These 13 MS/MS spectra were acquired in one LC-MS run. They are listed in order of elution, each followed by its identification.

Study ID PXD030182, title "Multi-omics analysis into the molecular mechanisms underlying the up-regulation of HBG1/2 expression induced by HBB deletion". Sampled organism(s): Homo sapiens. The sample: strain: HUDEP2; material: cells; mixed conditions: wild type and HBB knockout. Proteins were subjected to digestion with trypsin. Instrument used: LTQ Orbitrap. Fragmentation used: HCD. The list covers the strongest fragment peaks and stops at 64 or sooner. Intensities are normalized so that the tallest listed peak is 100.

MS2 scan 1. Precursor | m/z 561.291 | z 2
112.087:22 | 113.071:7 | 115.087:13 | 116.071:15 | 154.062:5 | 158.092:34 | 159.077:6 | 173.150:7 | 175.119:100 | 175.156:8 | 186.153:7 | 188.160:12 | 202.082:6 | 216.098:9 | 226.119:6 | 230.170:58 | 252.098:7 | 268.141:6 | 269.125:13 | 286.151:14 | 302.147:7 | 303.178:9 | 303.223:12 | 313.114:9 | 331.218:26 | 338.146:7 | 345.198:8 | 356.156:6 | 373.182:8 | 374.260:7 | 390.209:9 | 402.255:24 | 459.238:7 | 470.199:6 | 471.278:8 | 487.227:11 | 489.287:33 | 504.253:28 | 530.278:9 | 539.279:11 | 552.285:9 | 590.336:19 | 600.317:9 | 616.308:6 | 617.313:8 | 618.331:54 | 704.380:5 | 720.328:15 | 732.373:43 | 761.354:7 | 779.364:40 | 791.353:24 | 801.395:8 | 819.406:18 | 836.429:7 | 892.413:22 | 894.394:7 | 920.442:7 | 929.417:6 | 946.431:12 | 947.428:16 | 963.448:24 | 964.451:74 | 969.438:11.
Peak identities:
- imm. R-17, 112.09
- y1-17, 158.09
- int AS, 159.08
- y1, 175.12
- int NS, 202.08
- int SQ, 216.10
- intact tag, 230.17
- y2-17, 286.15
- y2, 303.18
- a1, 303.22
- b1, 331.22
- y3-17, 373.18
- a2, 374.26
- y3, 390.21
- b2, 402.26
- b3-18, 471.28
- y4-17, 487.23
- b3, 489.29
- y4, 504.25
- precursor-18^2, 552.29
- a4, 590.34
- b4-18, 600.32
- b4, 618.33
- a5, 704.38
- y6, 720.33
- b5, 732.37
- b6-18, 801.40
- b6, 819.41
Putative peptide: [+229.1629]-TASENSQR
Reliability: secure
Intensity explained: 57%
Residues whose order the peaks leave open: none

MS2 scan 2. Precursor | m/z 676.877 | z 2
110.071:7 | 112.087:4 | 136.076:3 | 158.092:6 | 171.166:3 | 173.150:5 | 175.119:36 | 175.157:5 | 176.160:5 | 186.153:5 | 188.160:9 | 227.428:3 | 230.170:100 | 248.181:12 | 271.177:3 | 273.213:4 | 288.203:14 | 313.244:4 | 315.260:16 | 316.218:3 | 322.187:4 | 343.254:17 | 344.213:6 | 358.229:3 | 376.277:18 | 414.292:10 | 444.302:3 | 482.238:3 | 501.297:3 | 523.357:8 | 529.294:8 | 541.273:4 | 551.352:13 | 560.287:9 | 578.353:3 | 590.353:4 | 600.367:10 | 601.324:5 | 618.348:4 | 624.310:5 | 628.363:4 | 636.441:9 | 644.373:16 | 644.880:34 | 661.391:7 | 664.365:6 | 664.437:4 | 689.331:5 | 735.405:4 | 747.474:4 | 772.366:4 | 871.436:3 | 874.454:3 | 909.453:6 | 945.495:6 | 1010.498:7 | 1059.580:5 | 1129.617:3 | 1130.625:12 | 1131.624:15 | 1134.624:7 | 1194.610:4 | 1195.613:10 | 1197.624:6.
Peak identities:
- intact tag, 230.17
- a1, 315.26
- b1, 343.25
- y1, 376.28
- b2, 444.30
- a3, 590.35
- b3, 618.35
- y3, 664.37
- y4, 735.41
- y5, 909.45
- y6, 1010.50
Putative peptide: [+229.1629]-ITC[+71.0371]ANC[+71.0371]K[+229.1629]
Reliability: probable

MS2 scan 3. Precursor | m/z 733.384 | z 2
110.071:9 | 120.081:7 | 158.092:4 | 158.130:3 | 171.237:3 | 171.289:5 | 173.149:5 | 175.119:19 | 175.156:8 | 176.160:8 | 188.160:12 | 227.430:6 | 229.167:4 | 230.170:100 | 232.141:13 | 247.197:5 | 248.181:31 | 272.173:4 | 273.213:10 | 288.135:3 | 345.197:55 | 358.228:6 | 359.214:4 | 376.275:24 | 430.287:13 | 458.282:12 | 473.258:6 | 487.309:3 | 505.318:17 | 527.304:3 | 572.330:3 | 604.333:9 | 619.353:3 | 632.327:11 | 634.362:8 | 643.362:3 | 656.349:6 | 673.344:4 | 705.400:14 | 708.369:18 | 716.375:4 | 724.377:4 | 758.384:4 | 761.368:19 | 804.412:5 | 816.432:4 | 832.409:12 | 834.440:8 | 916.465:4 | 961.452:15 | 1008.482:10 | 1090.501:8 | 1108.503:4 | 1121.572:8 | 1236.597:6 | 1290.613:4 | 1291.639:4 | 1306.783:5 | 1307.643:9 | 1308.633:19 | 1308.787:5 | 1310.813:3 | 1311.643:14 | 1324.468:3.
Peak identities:
- intact tag, 230.17
- b1, 345.20
- y1, 376.28
- a2, 430.29
- b2, 458.28
- y2-18, 487.31
- y2, 505.32
- a3, 604.33
- b3, 632.33
- y3, 634.36
- y4, 705.40
- precursor-18^2, 724.38
- b4, 761.37
- a5, 804.41
- y5-18, 816.43
- b5, 832.41
- y5, 834.44
- b6, 961.45
- y6, 1008.48
- b7, 1090.50
- y7, 1121.57
Putative peptide: [+229.1629]-DLC[+71.0371]EAEEK[+229.1629]
Reliability: probable

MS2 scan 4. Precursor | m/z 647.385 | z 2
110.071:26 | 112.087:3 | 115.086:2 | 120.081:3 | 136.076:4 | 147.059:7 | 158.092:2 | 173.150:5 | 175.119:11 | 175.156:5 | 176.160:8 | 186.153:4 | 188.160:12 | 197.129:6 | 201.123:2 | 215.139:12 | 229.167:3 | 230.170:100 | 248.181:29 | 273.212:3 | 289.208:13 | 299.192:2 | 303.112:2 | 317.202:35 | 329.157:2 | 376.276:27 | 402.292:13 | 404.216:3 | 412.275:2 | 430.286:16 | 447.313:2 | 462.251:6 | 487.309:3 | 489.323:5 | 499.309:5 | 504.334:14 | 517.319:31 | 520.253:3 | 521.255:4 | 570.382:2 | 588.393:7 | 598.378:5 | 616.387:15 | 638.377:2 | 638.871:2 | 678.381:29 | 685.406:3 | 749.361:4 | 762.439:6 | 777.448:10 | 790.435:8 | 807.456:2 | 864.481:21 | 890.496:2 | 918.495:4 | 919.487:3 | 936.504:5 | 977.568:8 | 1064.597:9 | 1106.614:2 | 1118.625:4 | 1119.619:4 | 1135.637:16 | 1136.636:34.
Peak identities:
- int IS, 201.12
- intact tag, 230.17
- a1, 289.21
- int C[+71.0371]Q, 303.11
- b1, 317.20
- y1, 376.28
- a2, 402.29
- b2-18, 412.28
- b2, 430.29
- y2-17, 487.31
- a3, 489.32
- b3-18, 499.31
- y2, 504.33
- b3, 517.32
- a4, 588.39
- b4-18, 598.38
- b4, 616.39
- precursor-18^2, 638.38
- precursor-17^2, 638.87
- y3, 678.38
- a5, 762.44
- y4, 777.45
- b5, 790.44
- y5, 864.48
- a6, 890.50
- b6, 918.50
- y6, 977.57
Putative peptide: [+229.1629]-SISVC[+71.0371]QK[+229.1629]
Reliability: probable

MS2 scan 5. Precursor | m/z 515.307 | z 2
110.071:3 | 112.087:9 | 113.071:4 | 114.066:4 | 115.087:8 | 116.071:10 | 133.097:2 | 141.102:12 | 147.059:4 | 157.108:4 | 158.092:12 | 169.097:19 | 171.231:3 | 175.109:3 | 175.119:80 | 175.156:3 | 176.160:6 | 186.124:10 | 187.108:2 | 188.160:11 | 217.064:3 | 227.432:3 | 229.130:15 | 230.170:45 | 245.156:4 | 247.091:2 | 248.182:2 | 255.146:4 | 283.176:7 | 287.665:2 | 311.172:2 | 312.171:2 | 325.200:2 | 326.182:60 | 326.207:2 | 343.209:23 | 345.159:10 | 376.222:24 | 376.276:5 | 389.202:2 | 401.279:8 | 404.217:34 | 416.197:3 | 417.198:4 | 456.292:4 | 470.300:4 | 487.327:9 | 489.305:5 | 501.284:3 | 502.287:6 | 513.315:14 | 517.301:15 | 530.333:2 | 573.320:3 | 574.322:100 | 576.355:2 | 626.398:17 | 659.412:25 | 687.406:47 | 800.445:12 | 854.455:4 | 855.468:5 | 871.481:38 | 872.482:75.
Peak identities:
- imm. R-17, 112.09
- int PA-28, 141.10
- y1-18, 157.11
- y1-17, 158.09
- int PA, 169.10
- y1, 175.12
- y2-17, 229.13
- intact tag, 230.17
- y3-18, 325.20
- y3-17, 326.18
- y3, 343.21
- a1, 376.22
- b1, 404.22
- y4, 456.29
- a2, 489.31
- y5, 513.32
- b2, 517.30
- b3, 574.32
- y6, 626.40
- a4, 659.41
- b4, 687.41
Putative peptide: [+229.1629]-C[+71.0371]LGIPAR
Reliability: probable

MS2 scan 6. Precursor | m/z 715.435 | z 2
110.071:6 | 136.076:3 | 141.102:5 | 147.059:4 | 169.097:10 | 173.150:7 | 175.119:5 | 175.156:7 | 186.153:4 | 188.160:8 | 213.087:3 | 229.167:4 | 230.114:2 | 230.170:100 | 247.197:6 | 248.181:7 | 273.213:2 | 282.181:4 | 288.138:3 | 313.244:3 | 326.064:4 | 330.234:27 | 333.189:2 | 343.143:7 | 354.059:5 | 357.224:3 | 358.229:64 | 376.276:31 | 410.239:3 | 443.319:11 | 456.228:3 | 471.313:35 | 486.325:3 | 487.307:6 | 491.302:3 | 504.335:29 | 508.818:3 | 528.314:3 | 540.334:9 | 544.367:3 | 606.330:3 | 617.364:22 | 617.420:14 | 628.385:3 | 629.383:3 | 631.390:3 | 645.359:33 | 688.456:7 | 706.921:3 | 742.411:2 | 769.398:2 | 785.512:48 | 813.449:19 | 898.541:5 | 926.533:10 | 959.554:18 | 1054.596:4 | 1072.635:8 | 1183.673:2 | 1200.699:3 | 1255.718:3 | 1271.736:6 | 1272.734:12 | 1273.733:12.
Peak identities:
- int PA-28, 141.10
- int PA, 169.10
- intact tag, 230.17
- int PAI, 282.18
- int LC[+71.0371], 288.14
- a1, 330.23
- int C[+71.0371]PA, 343.14
- b1, 358.23
- y1, 376.28
- int PAIQ, 410.24
- a2, 443.32
- int LC[+71.0371]PA, 456.23
- b2, 471.31
- y2-18, 486.33
- y2-17, 487.31
- y2, 504.34
- y7-17^2, 528.31
- a3, 617.36
- y3, 617.42
- b3, 645.36
- y4, 688.46
- precursor-17^2, 706.92
- b4, 742.41
- y5, 785.51
- b5, 813.45
- a6, 898.54
- b6, 926.53
- y6, 959.55
- b7, 1054.60
- y7, 1072.64
Putative peptide: [+229.1629]-QLC[+71.0371]PAIQK[+229.1629]
Reliability: probable

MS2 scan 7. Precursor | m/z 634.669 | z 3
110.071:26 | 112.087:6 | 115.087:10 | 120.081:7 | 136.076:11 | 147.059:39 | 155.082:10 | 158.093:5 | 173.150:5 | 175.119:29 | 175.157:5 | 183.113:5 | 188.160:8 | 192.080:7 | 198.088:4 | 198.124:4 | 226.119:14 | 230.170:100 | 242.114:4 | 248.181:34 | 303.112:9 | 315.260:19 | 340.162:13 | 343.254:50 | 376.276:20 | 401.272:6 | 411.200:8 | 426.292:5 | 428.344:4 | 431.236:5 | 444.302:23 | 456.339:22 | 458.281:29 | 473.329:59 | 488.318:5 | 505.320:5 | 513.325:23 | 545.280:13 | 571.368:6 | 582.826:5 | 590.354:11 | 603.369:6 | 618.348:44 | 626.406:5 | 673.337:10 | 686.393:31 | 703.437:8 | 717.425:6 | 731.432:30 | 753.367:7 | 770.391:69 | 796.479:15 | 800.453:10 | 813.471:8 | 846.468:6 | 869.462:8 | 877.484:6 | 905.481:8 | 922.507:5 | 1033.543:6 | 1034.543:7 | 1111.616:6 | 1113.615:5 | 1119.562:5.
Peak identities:
- imm. R-17, 112.09
- y1-17, 158.09
- y1, 175.12
- intact tag, 230.17
- a1, 315.26
- int PQN, 340.16
- b1, 343.25
- int PQNA, 411.20
- b2-18, 426.29
- y4, 431.24
- b2, 444.30
- y5, 545.28
- a3, 590.35
- b3, 618.35
- y6, 673.34
- a4, 703.44
- b4, 731.43
- y7-17, 753.37
- y7, 770.39
- y8, 869.46
- a5, 877.48
- b5, 905.48
- b6, 1033.54
- b6 M+1, 1034.54
Putative peptide: [+229.1629]-ITC[+71.0371]LC[+71.0371]QVPQNAANR
Reliability: probable

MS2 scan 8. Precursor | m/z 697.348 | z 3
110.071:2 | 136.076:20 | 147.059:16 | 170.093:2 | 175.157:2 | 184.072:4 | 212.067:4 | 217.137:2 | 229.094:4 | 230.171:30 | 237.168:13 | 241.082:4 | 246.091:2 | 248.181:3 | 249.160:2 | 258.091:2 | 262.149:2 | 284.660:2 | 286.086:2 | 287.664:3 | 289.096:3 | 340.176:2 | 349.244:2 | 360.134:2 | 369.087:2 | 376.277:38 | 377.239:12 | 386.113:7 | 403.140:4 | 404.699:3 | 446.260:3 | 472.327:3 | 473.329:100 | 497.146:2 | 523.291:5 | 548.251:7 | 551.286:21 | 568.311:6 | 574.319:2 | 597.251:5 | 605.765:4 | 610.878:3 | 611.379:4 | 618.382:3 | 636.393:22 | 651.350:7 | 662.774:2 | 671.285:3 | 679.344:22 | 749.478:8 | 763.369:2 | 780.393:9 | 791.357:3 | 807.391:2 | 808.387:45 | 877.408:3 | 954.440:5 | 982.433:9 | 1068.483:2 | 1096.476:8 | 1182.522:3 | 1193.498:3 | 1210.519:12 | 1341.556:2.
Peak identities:
- imm. Y, 136.08
- int NN, 229.09
- intact tag, 230.17
- y2^2, 237.17
- int NM, 246.09
- int C[+71.0371]N, 289.10
- a1, 349.24
- int NNM, 360.13
- y1, 376.28
- b1, 377.24
- int C[+71.0371]NN, 403.14
- y2, 473.33
- a2, 523.29
- b2, 551.29
- y3-18, 618.38
- y3, 636.39
- a3, 651.35
- b3, 679.34
- y4, 749.48
- a4, 780.39
- b4-17, 791.36
- b4, 808.39
- a5, 954.44
- b5, 982.43
- a6, 1068.48
- b6, 1096.48
- a7, 1182.52
- b7-17, 1193.50
- b7, 1210.52
- b8, 1341.56
Putative peptide: [+229.1629]-FC[+71.0371]QEC[+71.0371]NNMLYPK[+229.1629]
Reliability: probable

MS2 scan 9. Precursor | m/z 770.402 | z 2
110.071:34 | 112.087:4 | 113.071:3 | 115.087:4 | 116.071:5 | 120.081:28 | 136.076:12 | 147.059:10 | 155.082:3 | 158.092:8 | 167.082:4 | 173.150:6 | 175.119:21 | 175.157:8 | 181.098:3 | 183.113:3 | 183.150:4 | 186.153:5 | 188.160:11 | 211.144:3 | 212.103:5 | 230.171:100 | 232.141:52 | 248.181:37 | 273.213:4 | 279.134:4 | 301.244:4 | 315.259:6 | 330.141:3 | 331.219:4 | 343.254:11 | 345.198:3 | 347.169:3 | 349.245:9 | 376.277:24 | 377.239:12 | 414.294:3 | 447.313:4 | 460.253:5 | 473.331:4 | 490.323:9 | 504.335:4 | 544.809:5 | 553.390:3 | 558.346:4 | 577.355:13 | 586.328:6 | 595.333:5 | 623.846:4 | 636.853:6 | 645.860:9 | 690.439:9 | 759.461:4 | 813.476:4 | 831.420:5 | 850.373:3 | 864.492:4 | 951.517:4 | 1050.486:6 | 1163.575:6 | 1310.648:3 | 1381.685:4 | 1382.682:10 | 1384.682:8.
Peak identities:
- imm. R-17, 112.09
- imm. F, 120.08
- y1-17, 158.09
- y1, 175.12
- intact tag, 230.17
- y2, 232.14
- y3-17, 330.14
- y3, 347.17
- a1, 349.25
- b1, 377.24
- y4, 460.25
- b2, 490.32
- b3, 577.36
- b4, 690.44
- y7, 850.37
- b5, 864.49
- b6, 951.52
- y9, 1050.49
- y10, 1163.58
Putative peptide: [+229.1629]-FLSLC[+71.0371]SELDGR
Reliability: probable

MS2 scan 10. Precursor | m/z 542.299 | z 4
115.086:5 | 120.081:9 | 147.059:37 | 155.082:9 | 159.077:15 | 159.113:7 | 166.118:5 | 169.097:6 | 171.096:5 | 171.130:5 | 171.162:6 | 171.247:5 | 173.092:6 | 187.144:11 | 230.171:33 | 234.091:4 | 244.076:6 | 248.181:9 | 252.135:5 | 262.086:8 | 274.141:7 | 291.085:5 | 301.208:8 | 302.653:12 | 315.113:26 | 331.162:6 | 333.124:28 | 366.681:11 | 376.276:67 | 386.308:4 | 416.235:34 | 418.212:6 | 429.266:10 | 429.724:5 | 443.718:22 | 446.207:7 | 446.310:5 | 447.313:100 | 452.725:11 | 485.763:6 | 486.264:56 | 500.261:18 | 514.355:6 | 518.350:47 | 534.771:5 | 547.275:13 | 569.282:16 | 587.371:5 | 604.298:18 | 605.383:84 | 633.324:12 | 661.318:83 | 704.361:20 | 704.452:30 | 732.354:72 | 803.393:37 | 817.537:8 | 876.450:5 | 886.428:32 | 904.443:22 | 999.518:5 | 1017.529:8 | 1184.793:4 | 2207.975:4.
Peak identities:
- int AT-18, 155.08
- int SA, 159.08
- int AT, 173.09
- intact tag, 230.17
- int C[+71.0371]S-28, 234.09
- int C[+71.0371]S-18, 244.08
- int C[+71.0371]S, 262.09
- b1, 301.21
- int C[+71.0371]SA-18, 315.11
- int C[+71.0371]SA, 333.12
- y1, 376.28
- b2, 416.24
- int IC[+71.0371]SA, 446.21
- y2, 447.31
- y3, 518.35
- b3, 547.28
- y4-18, 587.37
- b4, 604.30
- y4, 605.38
- a5, 633.32
- b5, 661.32
- a6, 704.36
- y5, 704.45
- b6, 732.35
- b7, 803.39
- y6, 817.54
- a8, 876.45
- b8-18, 886.43
- b8, 904.44
- b9-18, 999.52
- b9, 1017.53
Putative peptide: [+229.1629]-ADMGGAATIC[+71.0371]SAIVSAAK[+229.1629]
Reliability: probable

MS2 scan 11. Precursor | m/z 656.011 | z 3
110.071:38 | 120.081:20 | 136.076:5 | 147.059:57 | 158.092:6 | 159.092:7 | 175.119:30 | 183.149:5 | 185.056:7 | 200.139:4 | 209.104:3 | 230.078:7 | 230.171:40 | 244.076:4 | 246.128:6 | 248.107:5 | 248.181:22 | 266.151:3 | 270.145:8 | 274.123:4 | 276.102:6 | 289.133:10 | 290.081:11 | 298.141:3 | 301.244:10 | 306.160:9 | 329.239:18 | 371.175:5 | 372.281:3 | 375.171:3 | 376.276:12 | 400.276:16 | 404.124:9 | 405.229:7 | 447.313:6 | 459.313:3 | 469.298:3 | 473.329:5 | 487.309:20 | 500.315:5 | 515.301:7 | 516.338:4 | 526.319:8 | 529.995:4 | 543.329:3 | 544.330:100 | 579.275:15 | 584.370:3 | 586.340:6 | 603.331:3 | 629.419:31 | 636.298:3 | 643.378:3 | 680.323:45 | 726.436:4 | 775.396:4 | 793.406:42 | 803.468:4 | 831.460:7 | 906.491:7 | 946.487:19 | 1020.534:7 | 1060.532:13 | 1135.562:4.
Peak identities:
- y1-17, 158.09
- y1, 175.12
- int DN, 230.08
- intact tag, 230.17
- int C[+71.0371]V-28, 246.13
- int TC[+71.0371]-28, 248.11
- int C[+71.0371]V, 274.12
- int TC[+71.0371], 276.10
- y2-17, 289.13
- int C[+71.0371]D, 290.08
- a1, 301.24
- y2, 306.16
- b1, 329.24
- a2, 372.28
- int TC[+71.0371]V, 375.17
- b2, 400.28
- int C[+71.0371]DN, 404.12
- y3, 405.23
- a3, 459.31
- b3-18, 469.30
- b3, 487.31
- a4, 516.34
- b4-18, 526.32
- b4, 544.33
- y4, 579.28
- y5, 680.32
- y6-18, 775.40
- y6, 793.41
- a6, 803.47
- b6, 831.46
- y7, 906.49
- b7, 946.49
- y8, 1020.53
- b8, 1060.53
- y9, 1135.56
Putative peptide: [+229.1629]-VASGIC[+71.0371]DNLLTC[+71.0371]VMR
Reliability: probable

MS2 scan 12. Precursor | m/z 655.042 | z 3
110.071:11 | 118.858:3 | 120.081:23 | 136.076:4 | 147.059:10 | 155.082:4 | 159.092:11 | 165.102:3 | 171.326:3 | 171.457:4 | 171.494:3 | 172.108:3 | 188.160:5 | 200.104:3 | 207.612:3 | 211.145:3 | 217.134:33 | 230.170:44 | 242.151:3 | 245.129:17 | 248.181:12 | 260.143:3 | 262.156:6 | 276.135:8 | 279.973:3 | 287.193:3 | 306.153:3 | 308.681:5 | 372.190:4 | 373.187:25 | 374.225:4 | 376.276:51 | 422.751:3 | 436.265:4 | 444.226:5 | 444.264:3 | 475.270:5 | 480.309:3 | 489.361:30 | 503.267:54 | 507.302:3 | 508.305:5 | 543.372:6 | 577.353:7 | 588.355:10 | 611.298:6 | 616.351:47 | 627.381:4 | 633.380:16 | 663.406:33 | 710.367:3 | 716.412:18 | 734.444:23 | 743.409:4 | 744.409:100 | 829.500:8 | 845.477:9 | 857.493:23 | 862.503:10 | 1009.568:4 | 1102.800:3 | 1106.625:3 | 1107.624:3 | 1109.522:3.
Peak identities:
- imm. F, 120.08
- int QA-28, 172.11
- int QA, 200.10
- int LP, 211.15
- int PF-28, 217.13
- intact tag, 230.17
- int LQ, 242.15
- int PF, 245.13
- int FQ, 276.14
- b1, 287.19
- int PFQ, 373.19
- b2, 374.23
- y1, 376.28
- int PFQA, 444.23
- a3, 475.27
- y2, 489.36
- b3, 503.27
- a4, 588.36
- b4, 616.35
- y3, 663.41
- a5, 716.41
- y4, 734.44
- b5, 744.41
- a6, 829.50
- y5-17, 845.48
- b6, 857.49
- y5, 862.50
- y6, 1009.57
- y7, 1106.63
- y7 M+1, 1107.62
Putative peptide: [+229.1629]-GSELQLPFQAC[+71.0371]LK[+229.1629]
Reliability: probable

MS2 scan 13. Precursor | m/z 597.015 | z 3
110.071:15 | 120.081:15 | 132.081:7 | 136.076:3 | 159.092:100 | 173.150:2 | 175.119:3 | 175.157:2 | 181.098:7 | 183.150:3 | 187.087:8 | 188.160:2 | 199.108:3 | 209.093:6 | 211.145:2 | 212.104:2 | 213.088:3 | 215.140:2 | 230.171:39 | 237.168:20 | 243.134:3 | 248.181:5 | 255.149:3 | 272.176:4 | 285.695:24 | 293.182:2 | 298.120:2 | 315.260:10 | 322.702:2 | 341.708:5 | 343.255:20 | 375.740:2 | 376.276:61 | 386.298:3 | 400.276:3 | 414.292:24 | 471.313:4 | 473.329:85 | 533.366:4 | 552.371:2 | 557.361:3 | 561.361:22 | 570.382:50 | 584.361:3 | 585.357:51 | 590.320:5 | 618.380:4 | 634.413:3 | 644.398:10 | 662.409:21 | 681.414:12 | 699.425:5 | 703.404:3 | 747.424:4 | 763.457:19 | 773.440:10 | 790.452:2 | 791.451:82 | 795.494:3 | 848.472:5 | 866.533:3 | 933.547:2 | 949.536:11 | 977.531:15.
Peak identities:
- imm. F, 120.08
- imm. W, 159.09
- int IE-28, 215.14
- intact tag, 230.17
- y2^2, 237.17
- int IE, 243.13
- y3^2, 285.70
- a1, 315.26
- b1, 343.26
- y1, 376.28
- a2, 386.30
- b2, 414.29
- y2, 473.33
- a3, 533.37
- y3-18, 552.37
- b3, 561.36
- y3, 570.38
- a4, 634.41
- b4-18, 644.40
- b4, 662.41
- y4-18, 681.41
- y4, 699.43
- a5, 763.46
- b5-18, 773.44
- b5, 791.45
- a6, 949.54
- b6, 977.53
Putative peptide: [+229.1629]-IAFTEWIEPPK[+229.1629]
Reliability: secure
Intensity explained: 78%
Residues whose order the peaks leave open: none